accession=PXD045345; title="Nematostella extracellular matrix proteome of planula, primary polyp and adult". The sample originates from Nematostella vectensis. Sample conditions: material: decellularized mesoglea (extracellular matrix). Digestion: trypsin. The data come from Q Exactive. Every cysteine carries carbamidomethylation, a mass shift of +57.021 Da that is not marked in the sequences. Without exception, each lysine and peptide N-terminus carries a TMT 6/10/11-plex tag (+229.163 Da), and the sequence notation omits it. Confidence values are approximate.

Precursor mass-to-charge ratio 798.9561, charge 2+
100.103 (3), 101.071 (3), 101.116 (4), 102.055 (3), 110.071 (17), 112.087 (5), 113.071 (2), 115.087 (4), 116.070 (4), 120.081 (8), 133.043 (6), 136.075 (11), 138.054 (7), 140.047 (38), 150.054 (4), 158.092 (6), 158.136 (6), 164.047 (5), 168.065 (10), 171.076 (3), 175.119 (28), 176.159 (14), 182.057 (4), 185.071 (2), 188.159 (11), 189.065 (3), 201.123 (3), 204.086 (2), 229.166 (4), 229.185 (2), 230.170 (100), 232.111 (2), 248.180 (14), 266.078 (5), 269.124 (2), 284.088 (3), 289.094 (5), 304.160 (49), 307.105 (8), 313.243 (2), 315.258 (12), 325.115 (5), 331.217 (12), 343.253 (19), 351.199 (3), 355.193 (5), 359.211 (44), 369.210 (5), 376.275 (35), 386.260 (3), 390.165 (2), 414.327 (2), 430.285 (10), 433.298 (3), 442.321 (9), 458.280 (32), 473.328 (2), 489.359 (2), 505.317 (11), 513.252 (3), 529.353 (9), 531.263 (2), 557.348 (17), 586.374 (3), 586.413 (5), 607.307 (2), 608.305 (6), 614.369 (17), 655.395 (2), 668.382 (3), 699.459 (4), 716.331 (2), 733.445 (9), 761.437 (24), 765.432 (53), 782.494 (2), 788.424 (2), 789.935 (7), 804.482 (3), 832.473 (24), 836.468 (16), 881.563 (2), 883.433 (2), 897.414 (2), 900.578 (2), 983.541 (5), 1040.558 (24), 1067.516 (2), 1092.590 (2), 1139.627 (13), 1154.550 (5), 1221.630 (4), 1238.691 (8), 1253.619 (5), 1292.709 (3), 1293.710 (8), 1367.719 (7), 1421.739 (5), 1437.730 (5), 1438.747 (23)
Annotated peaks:
102.055	imm. E
120.081	imm. F
136.075	imm. Y
230.170	intact tag
331.217	a1
359.211	b1
376.275	y1
390.165	int. PYE
430.285	a2
458.280	b2
505.317	y2
529.353	a3
557.348	b3
586.374	a4
614.369	b4
668.382	y3
733.445	a5
761.437	b5
765.432	y4
804.482	a6
832.473	b6
836.468	y5
983.541	y6
1040.558	y7
1092.590	b8
1139.627	y8
1221.630	b9
1238.691	y9
Hits:
1) EVVGFAPYEK (confidence 0.99)
Modified residues: only the fixed ones | Molecular formula: C70[13C]8H119N13[15N]2O20 | Intensity explained: 52% | Protein's organism: Nematostella vectensis | Residues the ladder does not order: none